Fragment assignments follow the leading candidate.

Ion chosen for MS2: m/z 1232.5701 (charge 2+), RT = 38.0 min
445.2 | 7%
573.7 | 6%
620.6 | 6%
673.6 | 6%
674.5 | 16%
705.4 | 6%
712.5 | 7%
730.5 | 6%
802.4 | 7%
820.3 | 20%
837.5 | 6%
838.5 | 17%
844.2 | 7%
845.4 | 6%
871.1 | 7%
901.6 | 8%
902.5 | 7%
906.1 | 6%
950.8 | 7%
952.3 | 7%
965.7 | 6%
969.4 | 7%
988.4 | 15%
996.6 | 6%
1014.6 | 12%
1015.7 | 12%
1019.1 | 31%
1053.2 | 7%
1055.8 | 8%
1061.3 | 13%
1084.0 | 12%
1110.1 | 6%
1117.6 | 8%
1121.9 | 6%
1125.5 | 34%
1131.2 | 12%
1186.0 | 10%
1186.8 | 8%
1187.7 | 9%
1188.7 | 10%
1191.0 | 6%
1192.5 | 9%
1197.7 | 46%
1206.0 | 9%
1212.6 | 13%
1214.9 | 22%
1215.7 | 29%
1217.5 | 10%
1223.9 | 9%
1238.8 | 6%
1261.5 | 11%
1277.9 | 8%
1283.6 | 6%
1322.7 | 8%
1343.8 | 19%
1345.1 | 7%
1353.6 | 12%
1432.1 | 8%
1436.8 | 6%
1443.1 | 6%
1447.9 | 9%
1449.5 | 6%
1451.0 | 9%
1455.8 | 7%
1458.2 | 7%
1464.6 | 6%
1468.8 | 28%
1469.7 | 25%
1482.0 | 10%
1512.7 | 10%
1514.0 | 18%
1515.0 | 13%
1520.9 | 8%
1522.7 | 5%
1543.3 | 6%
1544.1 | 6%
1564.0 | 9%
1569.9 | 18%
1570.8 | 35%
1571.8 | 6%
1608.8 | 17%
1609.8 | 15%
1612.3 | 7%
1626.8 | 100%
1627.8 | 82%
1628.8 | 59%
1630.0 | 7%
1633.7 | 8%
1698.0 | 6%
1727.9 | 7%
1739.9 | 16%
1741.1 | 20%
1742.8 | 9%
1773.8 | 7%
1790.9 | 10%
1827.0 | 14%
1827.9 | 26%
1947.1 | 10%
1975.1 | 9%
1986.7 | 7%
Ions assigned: y6 = 674.5; y7 = 837.5; y8 = 965.7; y9 = 1125.5; y10 = 1238.8; y12 = 1468.8; y13 = 1569.9; y14 = 1626.8; y15 = 1739.9; y16 = 1827.0; y18^2 = 1061.3; b7 = 838.5; b9 = 996.6; b15 = 1790.9; y14-H2O = 1608.8; b12-NH3 = 1322.7; b15-NH3 = 1773.8; precursor-H2O^2 = 1223.9; y12 M+1 = 1469.7; y15 M+1 = 1741.1
Peptide matches: {"EVDFFSIGTN[+0.9840]DLC[+57.0215]QYTLAVDR": "secure, 99%"}
Monoisotopic mass: 2463.1264 Da; Precursor error: -0.3 ppm; Matched intensity: 28%; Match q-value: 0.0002; Neutral mass: 2463.126 Da; Order not fixed by the main ion series: E1-D3, N10-D11, T16-R21

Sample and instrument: This one is from Eubacterium limosum. Recorded for this sample: strain: ATCC 8486; genome: CP019962.1; material: cells; treatment: gamma-butyrobetaine as growth substrate; dose: 50 mM; medium: defined anaerobic low salt medium. Proteolysis: trypsin. Spectra were acquired on Orbitrap Fusion. Fragment masses are of low resolution, good to about 0.5 m/z.